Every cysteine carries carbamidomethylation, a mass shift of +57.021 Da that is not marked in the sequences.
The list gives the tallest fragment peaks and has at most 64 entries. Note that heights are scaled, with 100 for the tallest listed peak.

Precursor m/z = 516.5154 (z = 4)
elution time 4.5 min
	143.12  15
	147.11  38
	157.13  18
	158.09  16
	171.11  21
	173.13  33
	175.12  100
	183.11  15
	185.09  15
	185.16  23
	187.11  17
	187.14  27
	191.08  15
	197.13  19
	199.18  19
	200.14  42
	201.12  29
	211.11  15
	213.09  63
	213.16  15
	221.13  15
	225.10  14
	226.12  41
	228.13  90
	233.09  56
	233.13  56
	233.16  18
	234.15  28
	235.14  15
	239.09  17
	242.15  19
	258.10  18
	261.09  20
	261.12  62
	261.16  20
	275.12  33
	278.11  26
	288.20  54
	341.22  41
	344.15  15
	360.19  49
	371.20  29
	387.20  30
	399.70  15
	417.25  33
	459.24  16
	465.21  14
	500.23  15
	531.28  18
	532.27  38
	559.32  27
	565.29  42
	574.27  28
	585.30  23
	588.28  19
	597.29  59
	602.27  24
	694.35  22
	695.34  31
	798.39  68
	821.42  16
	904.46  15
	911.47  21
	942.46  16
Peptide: VQIFAPDVPQM(+15.99)HVVDHSK
Conf.: confident, 99%
Mods: oxidation on M11 | Formula: C92H143N25O27S | Share of listed intensity explained: 26% | Measured neutral mass: 2062.032 Da
Ion assignments: 147.11 y1 | 200.14 a2 | 211.11 b2-NH3 | 228.13 b2 | 234.15 y2 | 341.22 b3 | 371.20 y3 | 559.32 b5 | 565.29 y10-CH4SO^2 | 585.30 y5 | 588.28 y10-H2O^2 | 597.29 y10^2 | 821.42 y7 | 904.46 y8-CH4SO
Likely also present: YNPYVLPVHCTGK (3+), giving 278.11 b2 | 465.21 y4 | 602.27 y5 | 798.39 y7 | 911.47 y8

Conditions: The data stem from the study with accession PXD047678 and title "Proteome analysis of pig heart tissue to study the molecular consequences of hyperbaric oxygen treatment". The material is from Sus scrofa domesticus. The study asks whether oxygen availability controls OXPHOS enzyme assembly and activity in subsarcolemmal and interfibrillar cardiac mitochondria. Piglets were ventilated under normobaric (control) or hyperbaric hyperoxic (HBO) conditions for 240 min. This dataset is a full tissue proteome of heart tissue, split into a Triton-insoluble myofilament pellet and a soluble supernatant, used to check for general tissue remodeling. Sample conditions: material: heart tissue (left ventricle); treatment: control (normobaric ventilation); extract: Triton X-100 soluble supernatant. The digest was prepared with trypsin. Mass spectrometer Q Exactive, fragmentation HCD.